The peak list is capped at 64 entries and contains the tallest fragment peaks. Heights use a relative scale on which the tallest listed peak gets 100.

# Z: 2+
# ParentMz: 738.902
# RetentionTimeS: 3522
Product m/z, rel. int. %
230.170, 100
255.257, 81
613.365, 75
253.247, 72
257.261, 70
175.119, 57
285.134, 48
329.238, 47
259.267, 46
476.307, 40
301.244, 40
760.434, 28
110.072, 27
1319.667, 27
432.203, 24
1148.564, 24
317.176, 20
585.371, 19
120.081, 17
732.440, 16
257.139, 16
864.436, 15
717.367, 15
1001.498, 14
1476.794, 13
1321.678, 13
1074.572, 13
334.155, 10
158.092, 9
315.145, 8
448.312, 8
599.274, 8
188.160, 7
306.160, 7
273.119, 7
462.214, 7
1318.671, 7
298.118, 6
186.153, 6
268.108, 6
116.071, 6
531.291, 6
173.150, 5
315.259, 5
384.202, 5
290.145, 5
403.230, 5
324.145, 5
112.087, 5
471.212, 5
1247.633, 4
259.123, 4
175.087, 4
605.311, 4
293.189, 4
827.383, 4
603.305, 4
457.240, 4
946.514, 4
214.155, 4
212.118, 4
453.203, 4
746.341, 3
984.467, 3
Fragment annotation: 175.119 y1; 290.145 y2; 403.230 y3; 531.291 y4; 717.367 y5; 864.436 y6; 1001.498 y7; 1148.564 y8; 329.238 b1; 476.307 b2; 613.365 b3; 760.434 b4; 946.514 b5; 1074.572 b6; 158.092 y1-NH3; 273.119 y2-NH3; 257.139 y4-H2O^2+; 984.467 y7-NH3; 301.244 a1; 448.312 a2; 585.371 a3; 732.440 a4; 1476.794 precursor; 285.134 internal FH; 306.160 internal FW-CO; 315.145 internal WQ; 334.155 internal FW; 432.203 internal FHF; 462.214 internal FWQ; 471.212 internal HFW; 599.274 internal HFWQ; 110.072 Imm-H; 112.087 Imm-R-NH3; 120.081 Imm-F; 230.170 cleaved tag
Putative IDs: {"[TMT6plex]-VFHFWQIDR": "very high"}
Modifications: a TMT 6/10/11-plex tag on the N-terminus
Chemical formula: C69[13C]4H102N17[15N]O15
Monoisotopic mass: 1475.7877 Da
Bond coverage: 8 of 8
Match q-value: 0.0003
Neutral mass: 1475.789 Da
Stretches of unproven order: none

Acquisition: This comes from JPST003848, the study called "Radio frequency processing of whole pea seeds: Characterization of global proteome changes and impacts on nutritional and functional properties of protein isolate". Sample species: Lathyrus oleraceus subsp. oleraceus. Enzymatic digestion was performed using trypsin. Instrument = Q Exactive.